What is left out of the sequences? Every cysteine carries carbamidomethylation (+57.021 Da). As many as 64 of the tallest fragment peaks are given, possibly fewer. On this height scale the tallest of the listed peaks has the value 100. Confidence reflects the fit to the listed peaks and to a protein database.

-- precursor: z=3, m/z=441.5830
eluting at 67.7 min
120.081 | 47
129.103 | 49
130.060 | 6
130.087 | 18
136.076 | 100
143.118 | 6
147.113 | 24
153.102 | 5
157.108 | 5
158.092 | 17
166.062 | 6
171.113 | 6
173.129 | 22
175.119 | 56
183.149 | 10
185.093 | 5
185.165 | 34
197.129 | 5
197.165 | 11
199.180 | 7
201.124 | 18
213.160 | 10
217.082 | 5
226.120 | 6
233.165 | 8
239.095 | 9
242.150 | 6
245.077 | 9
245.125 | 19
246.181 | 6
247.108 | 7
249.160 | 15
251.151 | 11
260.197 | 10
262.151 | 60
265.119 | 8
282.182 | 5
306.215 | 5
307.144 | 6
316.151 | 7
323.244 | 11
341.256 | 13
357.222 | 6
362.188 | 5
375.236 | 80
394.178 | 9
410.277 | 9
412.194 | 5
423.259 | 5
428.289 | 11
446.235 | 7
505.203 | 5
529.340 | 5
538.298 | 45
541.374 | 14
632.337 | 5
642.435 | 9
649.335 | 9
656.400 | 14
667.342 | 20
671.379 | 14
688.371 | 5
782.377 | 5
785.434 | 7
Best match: KLVSLDEYISR (0.99)
Modifications: none
Chemical formula: C59H99N15O19
Share of listed intensity explained: 62%
Cleavages seen: 8 of 10
Order not shown by the fragments: K1-V3
Identified fragments:
136.076  Y immonium
157.108  y1-H2O
158.092  y1-NH3
173.129  internal-SL-CO
175.119  y1
185.165  internal-LV-CO
201.124  internal-SL
213.160  internal-LV
217.082  internal-DE-CO
245.077  internal-DE
245.125  y2-NH3
262.151  y2
316.151  internal-SLD
323.244  b3-H2O
341.256  b3
357.222  y3-H2O
375.236  y3
410.277  b4-H2O
428.289  b4
538.298  y4
541.374  b5
649.335  y5-H2O
656.400  b6
667.342  y5
782.377  y6
785.434  b7

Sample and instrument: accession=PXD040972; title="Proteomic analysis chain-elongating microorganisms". Peptides were produced with trypsin as the protease. Instrument = Q Exactive; fragmentation = HCD.